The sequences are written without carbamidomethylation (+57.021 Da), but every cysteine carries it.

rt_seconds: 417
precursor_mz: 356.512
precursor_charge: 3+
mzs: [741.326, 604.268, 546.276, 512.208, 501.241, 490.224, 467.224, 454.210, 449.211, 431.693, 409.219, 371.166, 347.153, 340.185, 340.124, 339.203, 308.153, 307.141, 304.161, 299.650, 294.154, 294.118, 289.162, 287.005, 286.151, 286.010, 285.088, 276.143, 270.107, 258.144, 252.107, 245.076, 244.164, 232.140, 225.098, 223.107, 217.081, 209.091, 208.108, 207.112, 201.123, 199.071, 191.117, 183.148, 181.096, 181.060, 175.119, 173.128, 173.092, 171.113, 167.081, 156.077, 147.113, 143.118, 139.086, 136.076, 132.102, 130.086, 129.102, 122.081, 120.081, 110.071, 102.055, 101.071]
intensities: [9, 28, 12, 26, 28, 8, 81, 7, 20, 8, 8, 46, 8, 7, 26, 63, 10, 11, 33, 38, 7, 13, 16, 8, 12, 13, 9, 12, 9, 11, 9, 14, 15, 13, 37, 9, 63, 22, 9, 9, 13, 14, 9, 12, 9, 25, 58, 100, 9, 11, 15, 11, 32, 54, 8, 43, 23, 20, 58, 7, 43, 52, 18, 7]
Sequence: AVGVHNEEGR (near certain, 99%)
PTMs: none | Calculated monoisotopic mass: 1066.5156 Da | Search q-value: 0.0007 | Termini: one end was not made by the enzyme | Order taken from the database: A1-V2, G3-V4
Annotated peaks:
102.055 imm. E
110.071 imm. H
143.118 a2
171.113 b2
175.119 y1
181.096 y3++
232.140 y2
294.154 internal GVH
371.166 y6++
449.211 y8++
490.224 y4
604.268 y5
741.326 y6

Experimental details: Sample source (organism): Arabidopsis thaliana. Experimental condition: material: anthers; time: flower stage 12-15; genotype: QQS overexpression (35S:QQS-Flag); extract: anti-FLAG immunoprecipitation. Protease used: trypsin. Instrument: LTQ (fragmentation by HCD).